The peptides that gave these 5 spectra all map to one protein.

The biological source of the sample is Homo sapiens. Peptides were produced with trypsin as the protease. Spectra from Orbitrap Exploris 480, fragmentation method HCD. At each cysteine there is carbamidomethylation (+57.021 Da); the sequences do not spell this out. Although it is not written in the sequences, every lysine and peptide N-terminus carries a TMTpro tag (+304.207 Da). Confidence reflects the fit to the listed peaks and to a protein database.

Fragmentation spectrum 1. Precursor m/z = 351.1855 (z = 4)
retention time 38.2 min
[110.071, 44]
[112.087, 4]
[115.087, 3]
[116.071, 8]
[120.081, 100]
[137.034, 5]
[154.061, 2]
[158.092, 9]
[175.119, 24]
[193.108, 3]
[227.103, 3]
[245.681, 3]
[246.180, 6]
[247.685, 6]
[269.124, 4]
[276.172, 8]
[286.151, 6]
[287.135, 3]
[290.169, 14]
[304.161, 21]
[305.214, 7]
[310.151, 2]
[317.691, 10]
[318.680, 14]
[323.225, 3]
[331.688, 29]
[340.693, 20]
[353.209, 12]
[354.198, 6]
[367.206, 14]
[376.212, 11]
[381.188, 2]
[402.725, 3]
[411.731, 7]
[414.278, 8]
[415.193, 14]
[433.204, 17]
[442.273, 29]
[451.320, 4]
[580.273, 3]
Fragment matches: y1 at 175.119 | y2 at 304.161 | y3 at 433.204 | y4 at 580.273 | b1 at 442.273 | b2++ at 290.169 | b3++ at 340.693 | b4++ at 376.212 | b5++ at 411.731 | y1-NH3 at 158.092 | y2-H2O at 286.151 | y2-NH3 at 287.135 | y3-H2O at 415.193 | b3-H2O++ at 331.688 | b4-H2O++ at 367.206 | b5-H2O++ at 402.725 | a1 at 414.278 | internal HTA at 310.151 | internal HTAA at 381.188 | H immonium at 110.071 | R-NH3 immonium at 112.087 | F immonium at 120.081 | whole tag at 305.214
ID: HHTAAFEER
Confidence: secure
Alternatives: none

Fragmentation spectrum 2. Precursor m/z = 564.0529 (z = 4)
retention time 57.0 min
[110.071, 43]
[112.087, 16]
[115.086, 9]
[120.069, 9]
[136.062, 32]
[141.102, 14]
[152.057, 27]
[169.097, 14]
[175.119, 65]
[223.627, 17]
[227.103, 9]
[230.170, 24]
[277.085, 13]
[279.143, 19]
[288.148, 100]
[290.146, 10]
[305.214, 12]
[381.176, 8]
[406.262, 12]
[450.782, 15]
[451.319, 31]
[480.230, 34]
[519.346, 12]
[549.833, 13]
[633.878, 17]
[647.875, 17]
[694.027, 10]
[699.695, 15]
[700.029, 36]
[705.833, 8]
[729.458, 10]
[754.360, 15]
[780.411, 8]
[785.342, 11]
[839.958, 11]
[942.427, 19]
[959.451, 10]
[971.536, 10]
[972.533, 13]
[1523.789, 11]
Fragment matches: y1 at 175.119 | y2 at 290.146 | y3++ at 223.627 | y4++ at 288.148 | y8 at 959.451 | y8++ at 480.230 | y13++ at 705.833 | y14++ at 754.360 | b1 at 406.262 | b2 at 519.346 | b6++ at 450.782 | b10++ at 647.875 | b14++ at 839.958 | y4-H2O++ at 279.143 | y8-NH3 at 942.427 | b4-NH3 at 729.458 | internal PA-CO at 141.102 | internal PA at 169.097 | internal PE at 227.103 | internal PGPE at 381.176 | R-NH3 immonium at 112.087 | whole tag at 305.214
ID: TLARPGPEPAPATDERDR
Confidence: secure
Alternatives: none

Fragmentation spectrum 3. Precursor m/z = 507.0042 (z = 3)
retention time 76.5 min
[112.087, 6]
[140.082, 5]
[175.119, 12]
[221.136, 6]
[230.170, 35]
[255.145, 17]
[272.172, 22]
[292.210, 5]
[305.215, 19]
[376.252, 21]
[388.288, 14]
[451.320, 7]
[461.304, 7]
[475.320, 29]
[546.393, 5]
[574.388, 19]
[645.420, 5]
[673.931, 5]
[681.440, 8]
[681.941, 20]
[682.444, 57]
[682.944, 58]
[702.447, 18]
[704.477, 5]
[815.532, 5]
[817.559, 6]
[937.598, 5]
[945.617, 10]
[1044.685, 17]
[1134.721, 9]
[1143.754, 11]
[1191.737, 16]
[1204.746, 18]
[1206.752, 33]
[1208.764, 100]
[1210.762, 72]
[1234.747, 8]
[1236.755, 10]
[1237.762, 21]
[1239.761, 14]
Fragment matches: y1 at 175.119 | y2 at 272.172 | y3 at 704.477 | y4 at 817.559 | y5 at 945.617 | y6 at 1044.685 | y7 at 1143.754 | b1 at 376.252 | b2 at 475.320 | b3 at 574.388 | b4 at 702.447 | b5 at 815.532 | y2-NH3 at 255.145 | a3 at 546.393 | R-NH3 immonium at 112.087 | whole tag at 305.215
ID: AVVQLKPR
Confidence: secure
Alternatives: none

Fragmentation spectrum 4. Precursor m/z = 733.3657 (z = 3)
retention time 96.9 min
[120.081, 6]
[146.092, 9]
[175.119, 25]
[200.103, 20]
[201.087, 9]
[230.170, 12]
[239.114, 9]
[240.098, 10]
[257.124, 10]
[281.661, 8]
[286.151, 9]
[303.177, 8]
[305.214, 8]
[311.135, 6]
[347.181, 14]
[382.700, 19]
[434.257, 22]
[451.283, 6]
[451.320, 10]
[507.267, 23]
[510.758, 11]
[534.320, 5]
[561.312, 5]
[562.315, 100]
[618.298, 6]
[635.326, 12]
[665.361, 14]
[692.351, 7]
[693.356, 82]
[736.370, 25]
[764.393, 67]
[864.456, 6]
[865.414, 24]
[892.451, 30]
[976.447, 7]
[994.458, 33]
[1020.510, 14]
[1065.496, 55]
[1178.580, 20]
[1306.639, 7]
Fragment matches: y1 at 175.119 | y2 at 303.177 | y4 at 507.267 | y5 at 635.326 | y6 at 736.370 | y7 at 865.414 | y8 at 994.458 | y9 at 1065.496 | y10 at 1178.580 | y11 at 1306.639 | b1 at 434.257 | b2 at 562.315 | b3 at 693.356 | b4 at 764.393 | b5 at 892.451 | b6 at 1020.510 | y2-NH3 at 286.151 | y5-NH3 at 618.298 | y8-H2O at 976.447 | a2 at 534.320 | a3 at 665.361 | a5 at 864.456 | internal AQ at 200.103 | internal AE at 201.087 | internal QQ at 257.124 | F immonium at 120.081 | whole tag at 305.214
ID: EQMAQQLAEETQGFQR
Confidence: secure
Alternatives: none

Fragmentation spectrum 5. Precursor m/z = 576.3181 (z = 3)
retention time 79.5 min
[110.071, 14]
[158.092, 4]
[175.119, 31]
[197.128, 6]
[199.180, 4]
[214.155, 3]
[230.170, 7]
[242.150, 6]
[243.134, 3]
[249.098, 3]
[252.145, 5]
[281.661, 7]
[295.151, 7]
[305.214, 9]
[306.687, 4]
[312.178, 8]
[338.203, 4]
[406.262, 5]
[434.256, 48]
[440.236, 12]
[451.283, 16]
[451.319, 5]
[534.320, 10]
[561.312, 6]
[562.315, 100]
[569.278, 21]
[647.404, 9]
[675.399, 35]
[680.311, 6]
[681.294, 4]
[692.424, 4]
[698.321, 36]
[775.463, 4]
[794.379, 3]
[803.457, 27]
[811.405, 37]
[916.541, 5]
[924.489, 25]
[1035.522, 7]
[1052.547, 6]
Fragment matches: y1 at 175.119 | y2 at 312.178 | y3 at 440.236 | y4 at 569.278 | y5 at 698.321 | y6 at 811.405 | y7 at 924.489 | y8 at 1052.547 | b1 at 434.256 | b2 at 562.315 | b3 at 675.399 | b4 at 803.457 | b5 at 916.541 | y1-NH3 at 158.092 | y2-NH3 at 295.151 | y5-H2O at 680.311 | y5-NH3 at 681.294 | y6-NH3 at 794.379 | y8-NH3 at 1035.522 | a1 at 406.262 | a2 at 534.320 | a3 at 647.404 | a4 at 775.463 | internal QL-CO at 214.155 | internal QL at 242.150 | internal LE at 243.134 | H immonium at 110.071 | whole tag at 305.214
ID: EQLQLLEEQHR
Confidence: secure
Alternatives: none

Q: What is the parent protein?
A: Plectin (PLEC, Q15149).